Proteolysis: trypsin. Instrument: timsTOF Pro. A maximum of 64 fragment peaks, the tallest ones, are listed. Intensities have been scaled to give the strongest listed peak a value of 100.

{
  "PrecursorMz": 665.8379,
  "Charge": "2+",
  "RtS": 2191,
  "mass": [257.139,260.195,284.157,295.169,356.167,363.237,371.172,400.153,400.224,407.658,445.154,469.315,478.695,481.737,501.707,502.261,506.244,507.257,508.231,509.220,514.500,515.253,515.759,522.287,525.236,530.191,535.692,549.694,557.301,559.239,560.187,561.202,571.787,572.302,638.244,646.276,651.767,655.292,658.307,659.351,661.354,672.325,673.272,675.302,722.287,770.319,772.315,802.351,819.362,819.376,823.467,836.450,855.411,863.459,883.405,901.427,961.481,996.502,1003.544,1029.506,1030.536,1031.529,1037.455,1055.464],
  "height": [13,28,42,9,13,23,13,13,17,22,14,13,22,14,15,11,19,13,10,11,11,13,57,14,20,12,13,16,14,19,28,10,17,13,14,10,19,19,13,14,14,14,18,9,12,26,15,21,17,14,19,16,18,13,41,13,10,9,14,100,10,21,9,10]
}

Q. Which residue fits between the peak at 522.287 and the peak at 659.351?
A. Peak-to-peak difference 137.064; matches histidine (H), residue mass 137.059.

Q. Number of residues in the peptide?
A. Residues: 11.

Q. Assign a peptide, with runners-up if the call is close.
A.
- STLPIC(cam)HFDLK (prob. 0.99)

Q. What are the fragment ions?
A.
mz,ion
260.195,y2
284.157,b3-H2O
371.172,int(PIC(cam))
506.244,y8-H2O²⁺
508.231,int(PIC(cam)H)
515.253,y8²⁺
522.287,y4
560.187,int(C(cam)HFD)
655.292,int(PIC(cam)HF)
659.351,y5
672.325,b6
770.319,int(PIC(cam)HFD)
802.351,y6-NH3
819.376,y6
1029.506,y8

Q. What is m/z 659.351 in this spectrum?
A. m/z 659.351 is assigned as y5, that is, the last 5 residues (HFDLK), charge 1+.

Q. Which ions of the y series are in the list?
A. y2, y4, y5, y6 and y8.

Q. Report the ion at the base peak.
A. What appears at m/z 1029.506 is y8, namely the last 8 residues (PICHFDLK), charge 1+.

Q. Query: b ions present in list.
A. b6.